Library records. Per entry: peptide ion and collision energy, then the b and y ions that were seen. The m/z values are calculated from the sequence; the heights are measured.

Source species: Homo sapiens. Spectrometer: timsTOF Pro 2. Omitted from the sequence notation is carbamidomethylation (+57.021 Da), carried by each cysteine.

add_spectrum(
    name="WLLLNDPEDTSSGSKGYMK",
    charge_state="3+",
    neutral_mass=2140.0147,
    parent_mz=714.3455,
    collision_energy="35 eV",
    x=[278.153, 300.171, 385.697, 413.255, 429.213, 441.217, 472.729, 498.238, 523.253, 580.766, 626.333, 645.288, 693.814, 713.365, 755.409, 808.349, 857.419, 864.891, 921.433, 944.451, 977.975, 1045.498, 1160.525, 1386.621],
    int=[287, 999, 662, 712, 375, 487, 649, 687, 400, 125, 699, 662, 575, 662, 300, 387, 924, 537, 549, 512, 150, 325, 250, 125],
    label=["y2", "b2", "y7++", "b3", "y8++", "y3", "y9++", "y4", "y10++", "y11++", "y5", "y12++", "y13++", "y6", "b6", "y15++", "y8", "y16++", "y17++", "y9", "y18++", "y10", "y11", "y13"]
)

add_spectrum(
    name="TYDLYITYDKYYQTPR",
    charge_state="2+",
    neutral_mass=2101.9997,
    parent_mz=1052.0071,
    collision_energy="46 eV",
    x=[380.145, 493.229, 501.278, 656.293, 664.341, 769.377, 827.405, 955.500, 1070.526, 1233.590, 1276.610, 1334.638, 1447.722],
    int=[377, 396, 886, 565, 471, 848, 528, 396, 716, 716, 226, 471, 999],
    label=["b3", "b4", "y4", "b5", "y5", "b6", "y6", "y7", "y8", "y9", "b10", "y10", "y11"]
)

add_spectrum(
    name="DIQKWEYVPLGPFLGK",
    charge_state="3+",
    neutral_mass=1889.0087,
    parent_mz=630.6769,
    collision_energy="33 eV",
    x=[204.134, 317.218, 357.177, 414.753, 561.340, 580.293, 618.361, 671.351, 703.379, 731.445, 767.427, 800.394, 828.498, 872.459, 927.566, 963.457, 1062.526, 1090.630],
    int=[819, 180, 999, 963, 819, 169, 891, 265, 650, 289, 301, 144, 602, 313, 530, 132, 361, 361],
    label=["y2", "y3", "b3", "y8++", "y5", "b9++", "y6", "b5", "y12++", "y7", "y13++", "b6", "y8", "b15++", "y9", "b7", "b8", "y10"]
)

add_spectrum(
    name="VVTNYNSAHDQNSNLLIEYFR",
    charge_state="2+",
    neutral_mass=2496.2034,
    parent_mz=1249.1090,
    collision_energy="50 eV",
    x=[614.293, 727.377, 1101.496, 1229.555, 1343.597],
    int=[568, 999, 590, 227, 250],
    label=["y4", "y5", "b10", "b11", "b12"]
)

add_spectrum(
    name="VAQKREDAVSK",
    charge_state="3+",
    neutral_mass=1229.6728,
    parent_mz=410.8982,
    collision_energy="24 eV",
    x=[234.145, 292.187, 333.213, 356.709, 404.250, 414.222, 530.791, 566.309, 804.421, 827.437, 898.474, 932.516],
    int=[999, 736, 153, 763, 319, 166, 680, 916, 361, 153, 458, 139],
    label=["y2", "b5++", "y3", "b6++", "y4", "b7++", "y9++", "y10++", "y7", "b7", "b8", "y8"]
)

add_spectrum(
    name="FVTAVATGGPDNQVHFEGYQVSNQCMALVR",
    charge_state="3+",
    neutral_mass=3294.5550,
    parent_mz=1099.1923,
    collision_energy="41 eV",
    x=[274.187, 348.192, 387.271, 419.229, 458.309, 518.297, 589.294, 589.334, 589.349, 653.324, 690.382, 747.404, 749.380, 804.425, 914.437, 995.968, 1059.998, 1078.513, 1109.532, 1130.548, 1153.048, 1177.582, 1246.576, 1275.087, 1303.597, 1305.640, 1354.114, 1354.121, 1389.640, 1419.634, 1439.174, 1525.216, 1525.725, 1561.229],
    int=[299, 290, 131, 318, 121, 775, 467, 644, 635, 504, 401, 430, 401, 243, 103, 458, 93, 93, 261, 205, 290, 205, 999, 383, 430, 233, 299, 476, 448, 299, 112, 243, 448, 103],
    label=["y2", "b3", "y3", "b4", "y4", "b5", "y10++", "b6", "y5", "y11++", "b7", "b8", "y6", "b9", "b18++", "b19++", "b20++", "y9", "b21++", "b12", "b22++", "y10", "y21++", "y22++", "y23++", "y11", "b25++", "y24++", "y25++", "b26++", "y26++", "y28++", "y13", "b29++"]
)

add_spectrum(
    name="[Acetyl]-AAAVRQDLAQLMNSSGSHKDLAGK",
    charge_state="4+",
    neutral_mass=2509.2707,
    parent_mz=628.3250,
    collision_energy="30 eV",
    x=[256.129, 377.696, 388.255, 428.238, 456.749, 469.756, 500.265, 503.282, 543.781, 600.802, 631.377, 666.322, 722.864, 754.384, 756.385, 768.436, 867.468, 938.505, 1066.564, 1086.554, 1182.590],
    int=[589, 577, 295, 525, 295, 666, 282, 141, 615, 512, 269, 819, 653, 269, 128, 371, 743, 999, 128, 666, 128],
    label=["b3", "b7++", "y4", "y8++", "y9++", "b9++", "y10++", "y5", "y11++", "y12++", "y6", "y13++", "y14++", "b7", "b14++", "y7", "b8", "b9", "b10", "y11", "b23++"]
)

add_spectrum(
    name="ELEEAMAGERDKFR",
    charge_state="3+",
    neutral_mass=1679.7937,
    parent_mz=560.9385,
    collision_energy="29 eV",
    x=[243.134, 322.187, 361.209, 372.177, 450.282, 454.241, 489.759, 501.219, 555.280, 558.753, 565.309, 590.798, 616.267, 655.320, 719.841, 776.383, 850.453],
    int=[213, 112, 80, 217, 104, 642, 999, 92, 638, 173, 160, 690, 84, 698, 598, 269, 96],
    label=["b2", "y2", "y5++", "b3", "y3", "y7++", "y8++", "b4", "y9++", "b10++", "y4", "y10++", "b11++", "y11++", "y12++", "y13++", "y6"]
)

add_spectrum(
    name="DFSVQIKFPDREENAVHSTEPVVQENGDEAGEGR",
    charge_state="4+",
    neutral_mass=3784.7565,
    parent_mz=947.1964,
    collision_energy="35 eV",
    x=[489.242, 517.213, 581.242, 618.284, 630.776, 728.837, 733.311, 790.333, 904.375, 1161.477, 1165.556, 1313.151, 1456.666],
    int=[310, 172, 999, 69, 386, 482, 69, 200, 69, 207, 186, 331, 269],
    label=["y5", "y10++", "y11++", "y6", "y12++", "y14++", "y7", "y8", "y9", "y11", "b20++", "b23++", "y14"]
)

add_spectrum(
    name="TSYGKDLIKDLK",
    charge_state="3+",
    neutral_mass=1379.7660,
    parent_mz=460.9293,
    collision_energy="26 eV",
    x=[260.197, 375.224, 409.172, 503.319, 515.319, 537.267, 561.295, 596.850, 616.403, 640.366, 652.294, 729.487, 765.378, 844.514, 1029.630],
    int=[388, 403, 328, 790, 805, 432, 149, 760, 597, 924, 492, 879, 671, 999, 701],
    label=["y2", "y3", "b4", "y4", "y9++", "b5", "b10++", "y10++", "y5", "y11++", "b6", "y6", "b7", "y7", "y9"]
)

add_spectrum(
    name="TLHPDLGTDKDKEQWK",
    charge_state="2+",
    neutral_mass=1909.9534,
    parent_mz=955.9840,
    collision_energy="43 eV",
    x=[333.192, 352.198, 564.278, 718.388, 734.383, 961.510, 1193.580, 1559.770, 1578.776],
    int=[737, 180, 328, 180, 426, 180, 164, 180, 999],
    label=["y2", "b3", "b5", "y5", "b7", "y7", "b11", "y13", "b14"]
)

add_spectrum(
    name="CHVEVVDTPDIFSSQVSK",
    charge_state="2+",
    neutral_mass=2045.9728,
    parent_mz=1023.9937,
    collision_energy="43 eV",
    x=[298.097, 397.165, 461.272, 526.208, 625.276, 724.345, 782.404, 839.372, 940.419, 1107.568, 1208.616, 1422.711, 1521.780, 1650.822],
    int=[229, 999, 93, 550, 85, 398, 296, 347, 423, 271, 85, 178, 212, 279],
    label=["b2", "b3", "y4", "b4", "b5", "b6", "y7", "b7", "b8", "y10", "y11", "y13", "y14", "y15"]
)

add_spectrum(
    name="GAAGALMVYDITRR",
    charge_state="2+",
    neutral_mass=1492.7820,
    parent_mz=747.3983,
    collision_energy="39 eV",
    x=[257.124, 328.162, 331.220, 432.268, 441.246, 545.352, 572.286, 660.379, 671.354, 823.442, 922.510, 1319.678],
    int=[644, 999, 444, 133, 588, 955, 133, 311, 588, 155, 122, 111],
    label=["b4", "b5", "y2", "y3", "b6", "y4", "b7", "y5", "b8", "y6", "y7", "b13"]
)

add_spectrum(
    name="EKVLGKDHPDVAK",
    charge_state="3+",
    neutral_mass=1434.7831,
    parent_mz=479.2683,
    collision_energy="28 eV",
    x=[317.218, 333.682, 357.213, 432.245, 455.243, 470.297, 483.754, 502.780, 529.298, 540.296, 560.293, 589.830, 666.357, 781.384, 966.500, 1079.584],
    int=[164, 471, 278, 71, 350, 185, 400, 371, 335, 999, 93, 200, 342, 93, 178, 150],
    label=["y3", "y6++", "b3", "y4", "y8++", "b4", "y9++", "b9++", "y5", "y10++", "b10++", "y11++", "y6", "y7", "y9", "y10"]
)